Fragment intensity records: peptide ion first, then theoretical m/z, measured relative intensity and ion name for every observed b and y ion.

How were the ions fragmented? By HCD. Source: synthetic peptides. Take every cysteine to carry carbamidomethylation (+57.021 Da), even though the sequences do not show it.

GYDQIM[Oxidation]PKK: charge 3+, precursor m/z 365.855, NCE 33
147.113	27	y1+
186.634	1	y3++
221.092	13	b2+
260.152	4	y4++
275.208	23	y2+
316.694	3	y5++
336.119	3	b3+
372.261	100	y3+
380.723	2	y6++
438.236	3	y7++
519.296	30	y4+
632.380	28	y5+

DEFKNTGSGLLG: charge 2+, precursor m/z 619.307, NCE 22
189.123	54	y2+
245.077	16	b2+
302.207	2	y3+
359.229	2	y4+
392.145	4	b3+
440.196	1	b8++
446.261	2	y5+
468.707	14	b9++
497.272	4	y10++
503.282	3	y6+
520.240	2	b4+
525.249	55	b10++
581.791	32	b11++
604.330	2	y7+
634.283	2	b5+
718.373	2	y8+
735.331	5	b6+
792.352	3	b7+
846.468	6	y9+
879.384	5	b8+
936.406	44	b9+
993.536	10	y10+
1049.490	100	b10+

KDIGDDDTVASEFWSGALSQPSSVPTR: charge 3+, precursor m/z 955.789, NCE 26
175.119	7	y1+
372.206	3	y7++
373.219	57	y3+
472.288	5	y4+
559.320	3	y5+
623.775	4	b12++
646.352	6	y6+
743.405	100	y7+
790.349	7	b14++
862.376	5	b16++
871.463	25	y8+
897.894	5	b17++
954.437	7	b18++
958.495	41	y9+
1030.469	7	b10+
1071.579	10	y10+
1142.616	7	y11+
1199.638	13	y12+
1246.543	11	b12+
1286.670	13	y13+
1393.612	13	b13+